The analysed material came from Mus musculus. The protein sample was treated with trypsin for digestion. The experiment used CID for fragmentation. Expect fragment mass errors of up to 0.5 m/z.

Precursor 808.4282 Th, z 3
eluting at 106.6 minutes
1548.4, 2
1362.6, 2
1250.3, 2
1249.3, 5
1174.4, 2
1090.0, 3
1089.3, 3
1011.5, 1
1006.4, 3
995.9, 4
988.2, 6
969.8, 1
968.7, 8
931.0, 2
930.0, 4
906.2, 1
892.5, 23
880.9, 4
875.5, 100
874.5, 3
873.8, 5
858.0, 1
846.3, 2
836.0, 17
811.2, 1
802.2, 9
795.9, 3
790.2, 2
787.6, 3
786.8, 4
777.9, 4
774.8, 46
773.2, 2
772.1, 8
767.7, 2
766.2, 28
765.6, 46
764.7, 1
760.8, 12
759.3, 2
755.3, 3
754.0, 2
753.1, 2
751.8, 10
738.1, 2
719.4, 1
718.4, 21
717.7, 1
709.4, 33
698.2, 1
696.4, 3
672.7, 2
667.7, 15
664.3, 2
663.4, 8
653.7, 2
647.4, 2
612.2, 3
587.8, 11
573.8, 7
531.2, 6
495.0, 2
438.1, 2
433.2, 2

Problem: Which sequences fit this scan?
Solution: (+229.16)-LFTFHADIC(+57.02)TLPDTE(+57.02)K(+229.16)
Est. probability: 0.85
Close rivals: none of these (prob. 0.15)

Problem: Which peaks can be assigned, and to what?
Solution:
| m/z | ion |
|---|---|
| 531.2 | b7++ |
| 587.8 | b8++ |
| 663.4 | y3+ |
| 664.3 | y3+ isotope |
| 667.7 | b9++ |
| 709.4 | b10-H2O++ |
| 718.4 | b10++ |
| 774.8 | y11++ or b11++ |
| 875.5 | y5+ or b5+ |
| 880.9 | b13++ |
| 1362.6 | y9+ |

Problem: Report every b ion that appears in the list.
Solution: b7, b8, b9, b10 and b13.

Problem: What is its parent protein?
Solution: Albumin (ALB, P02769, Bos taurus), residues 529 to 544.

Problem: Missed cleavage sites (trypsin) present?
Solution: There are none.

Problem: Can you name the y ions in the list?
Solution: y3 and y9.